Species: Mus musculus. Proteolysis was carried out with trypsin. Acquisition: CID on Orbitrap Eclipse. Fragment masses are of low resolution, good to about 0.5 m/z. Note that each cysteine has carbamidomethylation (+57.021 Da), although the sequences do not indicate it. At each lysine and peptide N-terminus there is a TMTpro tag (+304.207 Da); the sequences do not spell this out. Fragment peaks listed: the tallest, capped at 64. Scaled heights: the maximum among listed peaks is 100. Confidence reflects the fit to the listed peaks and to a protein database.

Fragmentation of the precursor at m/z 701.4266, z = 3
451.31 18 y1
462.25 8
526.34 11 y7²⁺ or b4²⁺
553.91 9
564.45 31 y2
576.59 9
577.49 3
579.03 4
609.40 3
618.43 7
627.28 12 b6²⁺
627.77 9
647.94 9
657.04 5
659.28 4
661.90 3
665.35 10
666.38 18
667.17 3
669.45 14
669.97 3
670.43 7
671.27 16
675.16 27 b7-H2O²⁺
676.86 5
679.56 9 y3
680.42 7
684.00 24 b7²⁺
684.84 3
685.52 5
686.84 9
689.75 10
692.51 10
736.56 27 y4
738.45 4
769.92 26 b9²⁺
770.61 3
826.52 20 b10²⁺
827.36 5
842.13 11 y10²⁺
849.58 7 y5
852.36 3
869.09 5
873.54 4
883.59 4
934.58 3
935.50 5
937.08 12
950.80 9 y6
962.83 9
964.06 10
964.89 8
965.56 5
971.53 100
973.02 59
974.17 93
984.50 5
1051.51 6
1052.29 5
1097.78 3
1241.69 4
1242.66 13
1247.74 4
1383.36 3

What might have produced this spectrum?
DKAQTTLGDLK
Probability correct: 0.99
Runners-up: none

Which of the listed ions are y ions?
y1, y2, y3, y4, y5, y6 and y10.

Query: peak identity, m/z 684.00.
The peak at m/z 684.00 is b7²⁺: the first 7 residues (DKAQTTL), charge 2+.